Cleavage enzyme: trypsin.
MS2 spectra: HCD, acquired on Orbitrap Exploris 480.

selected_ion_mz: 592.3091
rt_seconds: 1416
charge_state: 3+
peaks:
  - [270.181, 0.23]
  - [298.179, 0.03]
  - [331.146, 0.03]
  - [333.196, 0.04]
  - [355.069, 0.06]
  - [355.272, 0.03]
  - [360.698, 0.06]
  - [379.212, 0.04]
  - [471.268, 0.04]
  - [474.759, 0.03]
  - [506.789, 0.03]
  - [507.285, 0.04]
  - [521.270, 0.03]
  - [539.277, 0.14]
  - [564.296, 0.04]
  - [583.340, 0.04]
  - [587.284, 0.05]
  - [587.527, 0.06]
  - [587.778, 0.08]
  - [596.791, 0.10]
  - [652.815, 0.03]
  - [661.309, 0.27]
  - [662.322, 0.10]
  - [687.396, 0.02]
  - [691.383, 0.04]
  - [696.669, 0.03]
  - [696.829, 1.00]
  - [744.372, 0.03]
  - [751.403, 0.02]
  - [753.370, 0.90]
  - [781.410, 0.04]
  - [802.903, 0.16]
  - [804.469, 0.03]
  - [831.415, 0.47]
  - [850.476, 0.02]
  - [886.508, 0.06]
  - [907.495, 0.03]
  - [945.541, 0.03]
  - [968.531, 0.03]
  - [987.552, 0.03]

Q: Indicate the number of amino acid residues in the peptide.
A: 16 residues.

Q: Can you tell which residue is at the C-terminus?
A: The residue is arginine (R).

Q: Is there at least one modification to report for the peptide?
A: Modifications to report: none.

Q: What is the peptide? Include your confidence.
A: LGVIAEDELDRGQGFR
Match confidence: firm
Could also be: n/a

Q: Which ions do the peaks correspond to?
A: [(270.181, "b_3"), (360.698, "y_6++"), (379.212, "y_3"), (474.759, "y_8++"), (539.277, "y_9++"), (564.296, "y_5"), (583.340, "b_6"), (587.778, "y_10-H2O++"), (596.791, "y_10++"), (661.309, "y_11++"), (696.829, "y_12++"), (744.372, "y_13-H2O++"), (753.370, "y_13++"), (802.903, "y_14++"), (831.415, "y_15++")]

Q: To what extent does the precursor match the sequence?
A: Using the theoretical m/z of 592.3076, one obtains an error of +2.5 ppm.

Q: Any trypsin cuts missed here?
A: Uncut after R11; total 1.

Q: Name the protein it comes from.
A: Thioester reductase (TE) domain-containing protein (MXAN_3020, Q1D7Z4), residues 145 to 160.